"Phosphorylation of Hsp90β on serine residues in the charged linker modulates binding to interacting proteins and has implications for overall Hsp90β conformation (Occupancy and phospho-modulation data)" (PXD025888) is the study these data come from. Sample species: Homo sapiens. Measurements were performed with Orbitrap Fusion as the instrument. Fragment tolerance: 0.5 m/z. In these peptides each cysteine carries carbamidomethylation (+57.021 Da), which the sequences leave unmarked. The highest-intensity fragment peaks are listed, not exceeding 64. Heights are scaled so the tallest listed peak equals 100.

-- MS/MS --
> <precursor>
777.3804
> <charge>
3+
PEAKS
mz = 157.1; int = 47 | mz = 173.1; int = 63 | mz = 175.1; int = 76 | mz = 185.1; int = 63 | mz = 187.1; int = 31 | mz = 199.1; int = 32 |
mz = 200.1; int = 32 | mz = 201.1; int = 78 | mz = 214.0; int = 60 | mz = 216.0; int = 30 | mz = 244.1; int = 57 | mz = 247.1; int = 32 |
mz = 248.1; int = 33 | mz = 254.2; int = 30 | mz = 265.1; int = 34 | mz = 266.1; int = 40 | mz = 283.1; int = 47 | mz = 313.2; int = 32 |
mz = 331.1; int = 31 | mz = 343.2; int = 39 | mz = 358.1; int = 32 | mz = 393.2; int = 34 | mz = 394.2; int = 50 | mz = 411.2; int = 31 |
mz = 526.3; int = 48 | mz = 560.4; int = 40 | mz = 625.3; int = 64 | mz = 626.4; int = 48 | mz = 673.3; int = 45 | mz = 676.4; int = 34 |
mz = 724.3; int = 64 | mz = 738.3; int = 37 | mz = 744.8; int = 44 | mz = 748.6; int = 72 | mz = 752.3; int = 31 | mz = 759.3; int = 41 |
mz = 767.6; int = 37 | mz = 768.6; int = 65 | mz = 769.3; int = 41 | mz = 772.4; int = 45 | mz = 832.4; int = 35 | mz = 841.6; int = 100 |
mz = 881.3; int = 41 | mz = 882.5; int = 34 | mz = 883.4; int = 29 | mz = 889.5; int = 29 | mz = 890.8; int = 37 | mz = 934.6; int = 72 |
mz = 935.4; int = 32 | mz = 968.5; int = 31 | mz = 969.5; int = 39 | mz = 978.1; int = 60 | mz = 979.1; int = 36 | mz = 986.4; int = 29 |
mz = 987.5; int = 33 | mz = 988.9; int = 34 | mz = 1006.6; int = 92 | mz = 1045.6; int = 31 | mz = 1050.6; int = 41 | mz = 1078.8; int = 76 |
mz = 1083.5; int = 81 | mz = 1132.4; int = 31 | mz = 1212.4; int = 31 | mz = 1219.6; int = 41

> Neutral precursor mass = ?
The neutral mass is 2329.119 Da, from (m/z − 1.00728) × 3.

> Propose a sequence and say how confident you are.
SSGSGSSVADER(+10)VDYVVVDQQK(+8), secure

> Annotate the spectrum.
157.1: b2-H2O; 175.1: b2; 283.1: y2; 393.2: y3-H2O; 411.2: y3; 526.3: y4; 625.3: y5; 673.3: b14 2+; 724.3: y6; 748.6: y12 2+ or y21 3+; 841.6: y14 2+; 934.6: y16 2+; 978.1: y17 2+; 986.4: y8; 1006.6: y18 2+; 1078.8: y20 2+

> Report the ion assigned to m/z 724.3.
m/z 724.3 is assigned as y6, that is, the last 6 residues (VVDQQK), charge 1+.